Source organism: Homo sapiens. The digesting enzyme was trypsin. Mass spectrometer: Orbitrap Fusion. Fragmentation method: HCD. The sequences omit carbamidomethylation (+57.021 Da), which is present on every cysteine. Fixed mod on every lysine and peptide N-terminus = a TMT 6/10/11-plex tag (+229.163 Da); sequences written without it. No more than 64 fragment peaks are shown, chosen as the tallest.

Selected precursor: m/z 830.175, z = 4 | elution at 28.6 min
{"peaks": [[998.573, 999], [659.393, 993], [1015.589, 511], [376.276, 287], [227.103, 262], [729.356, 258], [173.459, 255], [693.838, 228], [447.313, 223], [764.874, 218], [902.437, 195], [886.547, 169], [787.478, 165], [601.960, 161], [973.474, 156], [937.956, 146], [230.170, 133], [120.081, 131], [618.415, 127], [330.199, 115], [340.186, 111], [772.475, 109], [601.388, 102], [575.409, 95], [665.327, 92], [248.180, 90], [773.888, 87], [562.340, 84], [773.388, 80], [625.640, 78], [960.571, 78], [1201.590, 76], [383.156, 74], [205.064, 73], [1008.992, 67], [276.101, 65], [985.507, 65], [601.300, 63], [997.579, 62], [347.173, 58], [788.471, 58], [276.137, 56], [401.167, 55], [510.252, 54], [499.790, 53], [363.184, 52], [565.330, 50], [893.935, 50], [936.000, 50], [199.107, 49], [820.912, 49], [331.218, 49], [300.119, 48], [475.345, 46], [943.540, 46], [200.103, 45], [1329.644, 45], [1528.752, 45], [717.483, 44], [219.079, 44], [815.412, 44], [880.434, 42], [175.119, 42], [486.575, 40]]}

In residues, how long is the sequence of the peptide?
Peptide length = 27 residues.

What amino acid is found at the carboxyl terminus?
The residue is lysine (K).

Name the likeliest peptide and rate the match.
TPHCFLTDQGAAQFAAAM[+15.9949]GVPEIPGEK
Confidence in the match: very high

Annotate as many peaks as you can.
imm. F: 120.081
int PE-28: 199.107
int AQ: 200.103
int M[+15.9949]G: 205.064
int AM[+15.9949]: 219.079
int PE: 227.103
tag ion: 230.170
int AM[+15.9949]G: 276.101
y4(2+): 330.199
b1: 331.218
int PEI: 340.186
int AQF: 347.173
b4(2+): 363.184
y1: 376.276
y7(2+): 499.790
y3: 562.340
b3: 565.330
b8(2+): 601.300
y4: 659.393
b9(2+): 665.327
b10(2+): 693.838
b11(2+): 729.356
b12(2+): 764.874
y5: 772.475
b14(2+): 902.437
b15(2+): 937.956
b16(2+): 973.474
b6: 985.507
y7: 998.573
b17(2+): 1008.992
b8: 1201.590
b9: 1329.644
b12: 1528.752